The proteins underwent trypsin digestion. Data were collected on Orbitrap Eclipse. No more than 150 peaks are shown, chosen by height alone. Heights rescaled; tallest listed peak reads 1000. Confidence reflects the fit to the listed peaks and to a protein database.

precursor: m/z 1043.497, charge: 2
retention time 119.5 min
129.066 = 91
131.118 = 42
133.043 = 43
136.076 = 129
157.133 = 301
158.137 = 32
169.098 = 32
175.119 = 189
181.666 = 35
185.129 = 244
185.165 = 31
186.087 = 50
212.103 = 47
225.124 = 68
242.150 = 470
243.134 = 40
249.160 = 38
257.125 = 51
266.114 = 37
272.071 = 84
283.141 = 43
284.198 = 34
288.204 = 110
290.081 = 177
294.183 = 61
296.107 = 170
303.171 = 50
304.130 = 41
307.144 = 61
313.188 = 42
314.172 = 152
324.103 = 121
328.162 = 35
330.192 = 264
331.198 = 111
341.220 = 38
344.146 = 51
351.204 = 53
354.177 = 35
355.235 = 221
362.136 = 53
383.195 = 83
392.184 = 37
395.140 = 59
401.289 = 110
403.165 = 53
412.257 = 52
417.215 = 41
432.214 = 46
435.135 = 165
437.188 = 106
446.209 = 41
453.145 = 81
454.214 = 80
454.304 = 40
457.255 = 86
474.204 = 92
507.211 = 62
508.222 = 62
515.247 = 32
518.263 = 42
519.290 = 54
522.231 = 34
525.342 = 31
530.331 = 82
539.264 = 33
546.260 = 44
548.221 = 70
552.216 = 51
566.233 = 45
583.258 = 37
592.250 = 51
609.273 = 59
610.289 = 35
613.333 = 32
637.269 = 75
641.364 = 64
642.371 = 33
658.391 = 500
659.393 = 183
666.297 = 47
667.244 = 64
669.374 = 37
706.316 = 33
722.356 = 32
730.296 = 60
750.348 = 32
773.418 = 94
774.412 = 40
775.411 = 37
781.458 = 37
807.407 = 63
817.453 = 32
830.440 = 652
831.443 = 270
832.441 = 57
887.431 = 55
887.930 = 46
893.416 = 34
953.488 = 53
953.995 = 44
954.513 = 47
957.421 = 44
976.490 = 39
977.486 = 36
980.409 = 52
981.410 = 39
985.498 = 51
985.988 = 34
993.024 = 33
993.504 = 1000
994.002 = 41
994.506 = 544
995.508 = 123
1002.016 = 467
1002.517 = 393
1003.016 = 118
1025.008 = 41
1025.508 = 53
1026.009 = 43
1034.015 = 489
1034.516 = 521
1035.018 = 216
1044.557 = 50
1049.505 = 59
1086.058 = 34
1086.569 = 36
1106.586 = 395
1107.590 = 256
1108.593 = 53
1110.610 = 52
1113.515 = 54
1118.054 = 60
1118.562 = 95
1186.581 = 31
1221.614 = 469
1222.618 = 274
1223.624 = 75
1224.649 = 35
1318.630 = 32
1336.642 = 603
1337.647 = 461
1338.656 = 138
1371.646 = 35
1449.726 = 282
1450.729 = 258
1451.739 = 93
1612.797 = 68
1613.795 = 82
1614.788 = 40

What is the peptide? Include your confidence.
ALEC(cam)YLDDIYGDQEILR
Estimated confidence: 0.99

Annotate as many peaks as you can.
133.043 is imm. C(cam) | 136.076 is imm. Y | 157.133 is a2 | 158.137 is a2 iso1 | 175.119 is y1 | 185.129 is b2 | 225.124 is internal LE-H2O | 243.134 is internal LE | 272.071 is internal EC(cam)-H2O | 288.204 is y2 | 290.081 is internal EC(cam) | 296.107 is internal C(cam)Y-CO | 314.172 is b3 | 324.103 is internal C(cam)Y | 344.146 is internal LDD | 392.184 is internal YLD | 401.289 is y3 | 403.165 is internal LEC(cam) | 435.135 is internal EC(cam)Y-H2O | 437.188 is internal C(cam)YL | 446.209 is a4 | 453.145 is internal EC(cam)Y | 474.204 is b4 | 507.211 is internal YLDD | 530.331 is y4 | 552.216 is internal C(cam)YLD | 566.233 is internal LEC(cam)Y | 609.273 is a5 | 637.269 is b5 | 641.364 is y5-NH3 | 642.371 is y5-NH3 iso1 | 658.391 is y5 | 659.393 is y5 iso1 | 722.356 is a6 | 750.348 is b6 | 773.418 is y6 | 830.440 is y7 | 831.443 is y7 iso1 | 832.441 is y7 iso2 | 980.409 is b8 | 981.410 is b8 iso1 | 993.504 is y8 | 994.506 is y8 iso1 | 995.508 is y8 iso2 | 1106.586 is y9 | 1107.590 is y9 iso1 | 1108.593 is y9 iso2 | 1221.614 is y10 | 1222.618 is y10 iso1 | 1223.624 is y10 iso2 | 1318.630 is y11-H2O | 1336.642 is y11 | 1337.647 is y11 iso1 | 1338.656 is y11 iso2 | 1449.726 is y12 | 1450.729 is y12 iso1 | 1451.739 is y12 iso2 | 1612.797 is y13 | 1613.795 is y13 iso1 | 1614.788 is y13 iso2
Likely interfering peptide: LQIVAGQANPAPPVGPALGQHGVNIM(ox)EFC(cam)K, charge 3, m/z 1043.87; its peaks: 242.150 is b2 | 307.144 is y2 | 355.235 is b3 | 454.214 is y3 | 454.304 is b4 | 525.342 is b5 | 583.258 is y4 | 730.296 is y5 | 781.458 is b8 | 957.421 is y7 | 1113.515 is y9